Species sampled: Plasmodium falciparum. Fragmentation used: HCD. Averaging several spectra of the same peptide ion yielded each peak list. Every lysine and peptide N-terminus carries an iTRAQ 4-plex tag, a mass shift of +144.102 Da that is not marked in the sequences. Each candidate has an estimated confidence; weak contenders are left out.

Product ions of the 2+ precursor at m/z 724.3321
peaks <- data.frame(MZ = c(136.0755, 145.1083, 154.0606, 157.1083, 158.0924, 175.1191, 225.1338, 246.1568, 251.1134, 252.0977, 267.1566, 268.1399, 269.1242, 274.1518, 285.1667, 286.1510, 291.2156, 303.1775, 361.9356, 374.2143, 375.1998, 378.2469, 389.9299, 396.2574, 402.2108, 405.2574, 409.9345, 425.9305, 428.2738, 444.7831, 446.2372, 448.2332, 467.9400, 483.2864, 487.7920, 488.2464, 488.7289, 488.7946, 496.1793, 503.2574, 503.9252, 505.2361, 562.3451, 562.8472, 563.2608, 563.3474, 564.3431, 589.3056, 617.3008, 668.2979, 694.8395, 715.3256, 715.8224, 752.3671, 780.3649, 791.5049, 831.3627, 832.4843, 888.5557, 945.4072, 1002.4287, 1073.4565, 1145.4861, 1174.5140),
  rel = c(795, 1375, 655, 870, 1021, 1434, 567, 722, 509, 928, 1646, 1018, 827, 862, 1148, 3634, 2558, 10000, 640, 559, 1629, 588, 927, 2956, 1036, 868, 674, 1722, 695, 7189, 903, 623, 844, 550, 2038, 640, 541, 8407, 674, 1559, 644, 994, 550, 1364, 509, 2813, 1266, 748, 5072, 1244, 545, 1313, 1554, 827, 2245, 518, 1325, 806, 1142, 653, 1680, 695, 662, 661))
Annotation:
immonium Y 136.08
intact tag 145.11
y1-18 157.11
y1-17 158.09
y1 175.12
a1 246.16
b1 274.15
y2-18 285.17
y2-17 286.15
y2 303.18
b2 375.20
b3 446.24
b4 503.26
y4 505.24
a5 589.31
b5 617.30
y5 668.30
p-18^2+ 715.33
p-17^2+ 715.82
a6 752.37
b6 780.36
y6 831.36
y7 945.41
y8 1002.43
y9 1073.46
b9 1145.49
y10 1174.51
Suggested sequence: ETAGNYYSDQR
Est. probability: 0.99
Next best: none found
Molecular formula: C58[13C]3H90N17[15N]O23
Bonds covered: 9 of 10
Order not shown by the fragments: S8-D9